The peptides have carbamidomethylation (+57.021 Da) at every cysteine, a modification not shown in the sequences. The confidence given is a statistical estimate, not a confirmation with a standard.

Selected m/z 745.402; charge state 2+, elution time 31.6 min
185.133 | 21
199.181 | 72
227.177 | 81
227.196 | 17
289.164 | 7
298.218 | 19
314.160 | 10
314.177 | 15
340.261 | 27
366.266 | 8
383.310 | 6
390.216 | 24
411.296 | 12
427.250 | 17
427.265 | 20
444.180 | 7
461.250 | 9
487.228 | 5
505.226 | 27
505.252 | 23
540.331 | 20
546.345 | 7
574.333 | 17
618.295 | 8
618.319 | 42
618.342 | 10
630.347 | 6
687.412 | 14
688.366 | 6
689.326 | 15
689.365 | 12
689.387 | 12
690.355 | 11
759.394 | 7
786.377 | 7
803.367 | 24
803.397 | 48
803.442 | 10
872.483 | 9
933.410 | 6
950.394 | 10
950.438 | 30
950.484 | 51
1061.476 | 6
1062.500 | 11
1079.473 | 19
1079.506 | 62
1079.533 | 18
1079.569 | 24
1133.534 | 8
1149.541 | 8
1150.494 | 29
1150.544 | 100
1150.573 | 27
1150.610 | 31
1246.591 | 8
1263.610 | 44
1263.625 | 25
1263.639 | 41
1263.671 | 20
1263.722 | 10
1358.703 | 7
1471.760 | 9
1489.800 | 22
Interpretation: ILLAEFNALDTNR
Estimated confidence: 0.99
PTMs: none
Formula: C66H108N18O21
Monoisotopic mass: 1488.7936 Da
Order taken from the database: N12-R13
Labelled peaks:
| m/z | ion |
|---|---|
| 289.16 | y2 |
| 390.22 | y3 |
| 505.23 | y4 |
| 618.32 | y5 |
| 689.37 | y6 |
| 803.40 | y7 |
| 950.48 | y8 |
| 1079.51 | y9 |
| 1150.54 | y10 |
| 1263.64 | y11 |
| 227.18 | b2 |
| 340.26 | b3 |
| 411.30 | b4 |
| 540.33 | b5 |
| 687.41 | b6 |
| 872.48 | b8 |
| 487.23 | y4-H2O |
| 786.38 | y7-NH3 |
| 933.41 | y8-NH3 |
| 1061.48 | y9-H2O |
| 1062.50 | y9-NH3 |
| 1133.53 | y10-NH3 |
| 1246.59 | y11-NH3 |
| 1358.70 | y12-H2O |
| 199.18 | a2 |
| 1489.80 | parent |
| 298.22 | int LLA |
| 427.25 | int LLAE |

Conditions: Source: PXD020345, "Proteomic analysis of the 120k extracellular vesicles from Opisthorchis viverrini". The sample is from Opisthorchis viverrini. The study characterises the proteome of purified 120k extracellular vesicles secreted by adult Opisthorchis viverrini liver flukes. The vesicles were split by sequential extraction into surface peptides released by trypsin shaving, intravesicular cargo proteins and membrane proteins. Cargo and membrane proteins were each run on a gel and cut into five slices. Sample details: material: 120k extracellular vesicles from adult worm excretory/secretory products; medium: RPMI 1640 with 1% glucose; extract: intravesicular cargo proteins (sonication release); fraction: gel slice 5. Digestion: trypsin. Data acquired on TripleTOF 6600.